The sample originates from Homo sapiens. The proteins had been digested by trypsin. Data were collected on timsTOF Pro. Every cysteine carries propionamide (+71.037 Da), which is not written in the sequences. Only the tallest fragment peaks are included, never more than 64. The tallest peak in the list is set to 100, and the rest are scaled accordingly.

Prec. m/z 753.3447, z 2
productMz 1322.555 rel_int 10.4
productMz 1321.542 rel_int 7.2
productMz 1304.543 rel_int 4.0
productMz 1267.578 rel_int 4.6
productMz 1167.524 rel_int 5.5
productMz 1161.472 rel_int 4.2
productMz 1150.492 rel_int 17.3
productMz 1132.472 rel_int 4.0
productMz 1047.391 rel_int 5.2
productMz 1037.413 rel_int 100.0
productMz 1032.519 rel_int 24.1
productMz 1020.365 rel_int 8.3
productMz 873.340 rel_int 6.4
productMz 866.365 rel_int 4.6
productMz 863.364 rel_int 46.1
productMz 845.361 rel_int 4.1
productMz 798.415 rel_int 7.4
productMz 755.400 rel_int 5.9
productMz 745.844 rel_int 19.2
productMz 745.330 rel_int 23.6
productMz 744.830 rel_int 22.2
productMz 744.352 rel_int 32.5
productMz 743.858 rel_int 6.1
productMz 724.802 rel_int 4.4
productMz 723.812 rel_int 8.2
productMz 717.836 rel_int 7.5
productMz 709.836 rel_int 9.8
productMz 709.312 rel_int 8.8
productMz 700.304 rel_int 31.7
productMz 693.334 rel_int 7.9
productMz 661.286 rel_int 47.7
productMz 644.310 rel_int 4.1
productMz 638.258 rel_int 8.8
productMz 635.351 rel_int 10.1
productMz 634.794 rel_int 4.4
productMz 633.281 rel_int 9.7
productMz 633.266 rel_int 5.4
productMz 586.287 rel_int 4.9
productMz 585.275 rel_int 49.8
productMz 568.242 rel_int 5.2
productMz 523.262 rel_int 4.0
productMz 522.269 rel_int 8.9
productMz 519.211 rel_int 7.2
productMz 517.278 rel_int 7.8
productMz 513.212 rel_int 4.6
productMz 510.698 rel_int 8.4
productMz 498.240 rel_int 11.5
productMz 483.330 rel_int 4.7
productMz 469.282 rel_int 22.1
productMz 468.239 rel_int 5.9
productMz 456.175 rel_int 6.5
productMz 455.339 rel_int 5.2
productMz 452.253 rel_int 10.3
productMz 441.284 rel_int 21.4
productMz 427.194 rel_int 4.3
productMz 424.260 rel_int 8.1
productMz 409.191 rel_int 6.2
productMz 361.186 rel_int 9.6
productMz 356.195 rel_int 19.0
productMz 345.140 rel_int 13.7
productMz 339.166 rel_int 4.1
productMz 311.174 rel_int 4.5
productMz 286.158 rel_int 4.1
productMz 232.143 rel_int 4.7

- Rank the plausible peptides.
  ALGNICYDSHEGR - secure

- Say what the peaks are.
  232.143: y2+
339.166: b4-NH3+
356.195: b4+
361.186: y3+
441.284: a5+
452.253: b5-NH3+
469.282: b5+
498.240: y4+
510.698: y8-NH3++
519.211: y8++
568.242: y5-NH3+
585.275: y5+
661.286: y11++
700.304: y6+
709.312: y12-NH3++
717.836: y12++
744.352: precursor-H2O++
744.830: precursor-NH3++
745.330: precursor-NH3++ 13C
845.361: y7-H2O+
863.364: y7+
1020.365: y8-NH3+
1037.413: y8+
1132.472: y9-H2O+
1150.492: y9+
1304.543: y11-NH3+
1321.542: y11+
1322.555: y11+ 13C